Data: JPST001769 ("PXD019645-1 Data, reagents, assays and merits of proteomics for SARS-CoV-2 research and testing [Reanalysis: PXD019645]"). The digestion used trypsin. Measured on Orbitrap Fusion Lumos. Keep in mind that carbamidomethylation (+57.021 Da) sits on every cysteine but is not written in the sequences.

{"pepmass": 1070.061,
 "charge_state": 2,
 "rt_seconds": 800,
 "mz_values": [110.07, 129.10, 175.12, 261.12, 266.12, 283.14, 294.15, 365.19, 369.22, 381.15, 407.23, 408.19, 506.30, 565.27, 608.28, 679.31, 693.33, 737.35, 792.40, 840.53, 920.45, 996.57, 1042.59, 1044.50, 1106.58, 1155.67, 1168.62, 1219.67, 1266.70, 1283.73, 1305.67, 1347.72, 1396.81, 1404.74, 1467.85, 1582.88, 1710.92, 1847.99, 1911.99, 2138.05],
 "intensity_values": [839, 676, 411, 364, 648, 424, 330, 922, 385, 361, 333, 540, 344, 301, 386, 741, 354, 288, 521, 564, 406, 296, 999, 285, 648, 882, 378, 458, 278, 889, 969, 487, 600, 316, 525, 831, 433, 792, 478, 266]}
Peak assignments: 110.07: immonium H | 175.12: y1 | 365.19: b3 | 381.15: internal-HQD | 608.28: b5 | 679.31: b6 | 792.40: b7 | 840.53: y8-CH4SO | 920.45: b8 | 1042.59: y10-CH4SO | 1106.58: y10 | 1155.67: y11-CH4SO | 1219.67: y11 | 1283.73: y12-CH4SO | 1347.72: y12 | 1396.81: y13-CH4SO | 1467.85: y14-CH4SO | 1582.88: y15-CH4SO | 1847.99: y17-CH4SO | 1911.99: y17
Putative peptide: VQHQDALQISDVVM[+15.9949]ASLLR
Match probability: 90%
Mods: oxidation on M14; Matched intensity: 61%; Bond coverage: 8 of 18; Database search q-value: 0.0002; Residues whose order the peaks leave open: V1-Q2, Q4-D5, S10-L18